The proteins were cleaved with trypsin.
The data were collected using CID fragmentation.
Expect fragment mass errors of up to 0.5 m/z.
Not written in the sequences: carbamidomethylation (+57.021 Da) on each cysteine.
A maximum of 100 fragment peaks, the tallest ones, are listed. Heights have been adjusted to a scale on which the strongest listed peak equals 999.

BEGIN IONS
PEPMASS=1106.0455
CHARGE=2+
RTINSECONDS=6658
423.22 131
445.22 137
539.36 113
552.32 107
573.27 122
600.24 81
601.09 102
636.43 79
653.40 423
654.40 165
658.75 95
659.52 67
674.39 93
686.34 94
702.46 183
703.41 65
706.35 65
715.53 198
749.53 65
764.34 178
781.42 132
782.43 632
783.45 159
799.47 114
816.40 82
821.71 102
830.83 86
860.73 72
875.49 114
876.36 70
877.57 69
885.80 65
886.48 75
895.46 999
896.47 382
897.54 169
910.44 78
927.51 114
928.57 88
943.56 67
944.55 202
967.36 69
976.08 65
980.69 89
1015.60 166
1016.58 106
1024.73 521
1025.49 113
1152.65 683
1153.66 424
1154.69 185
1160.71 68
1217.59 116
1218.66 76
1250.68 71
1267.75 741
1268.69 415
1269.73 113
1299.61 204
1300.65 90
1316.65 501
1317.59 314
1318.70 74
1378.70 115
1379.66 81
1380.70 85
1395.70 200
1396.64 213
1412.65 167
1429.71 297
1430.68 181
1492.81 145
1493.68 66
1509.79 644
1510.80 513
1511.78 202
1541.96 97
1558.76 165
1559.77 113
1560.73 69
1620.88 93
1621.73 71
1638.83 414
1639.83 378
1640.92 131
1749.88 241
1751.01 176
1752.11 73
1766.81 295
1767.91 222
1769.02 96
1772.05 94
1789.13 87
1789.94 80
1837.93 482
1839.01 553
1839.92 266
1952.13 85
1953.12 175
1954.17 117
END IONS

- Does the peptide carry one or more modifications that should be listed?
  None to report.

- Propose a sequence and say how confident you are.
  - YPIAQENQDTGVIETEYIK (very strong)

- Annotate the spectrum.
  y3+ = 423.22 | b4+ = 445.22 | y4+ = 552.32 | b5+ = 573.27 | y5-NH3+ = 636.43 | y5+ = 653.40 | y5+ isotope = 654.40 | a6+ = 674.39 | b6+ = 702.46 | b6+ isotope = 703.41 | y6-H2O+ = 764.34 | y6+ = 782.43 | y6+ isotope = 783.45 | b7-NH3+ = 799.47 | b7+ = 816.40 | y7+ = 895.46 | y7+ isotope = 896.47 | y16-H2O++ = 910.44 | b8-NH3+ = 927.51 | b8+ = 944.55 | y17++ = 976.08 | y18++ = 1024.73 | y10+ = 1152.65 | y10+ isotope = 1153.66 | b10+ = 1160.71 | b11+ = 1217.59 | b11+ isotope = 1218.66 | y11-NH3+ = 1250.68 | y11+ = 1267.75 | y11+ isotope = 1268.69 | b12-NH3+ = 1299.61 | b12-NH3+ isotope = 1300.65 | b12+ = 1316.65 | b12+ isotope = 1317.59 | y12-NH3+ = 1378.70 | y12-NH3+ isotope = 1379.66 | y12+ = 1395.70 | y12+ isotope = 1396.64 | b13-NH3+ = 1412.65 | b13+ = 1429.71 | b13+ isotope = 1430.68 | y13+ = 1509.79 | y13+ isotope = 1510.80 | b14+ = 1558.76 | b14+ isotope = 1559.77 | y14+ = 1638.83 | y14+ isotope = 1639.83 | y15-NH3+ = 1749.88 | y15-NH3+ isotope = 1751.01 | y15+ = 1766.81 | y15+ isotope = 1767.91 | y16+ = 1837.93 | y16+ isotope = 1839.01

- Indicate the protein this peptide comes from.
  Lipoprotein (B9G79_05875, A0A1Z3N6N8, Bdellovibrio bacteriovorus), residues 66 to 84; it is shared, with other genes numbering 1.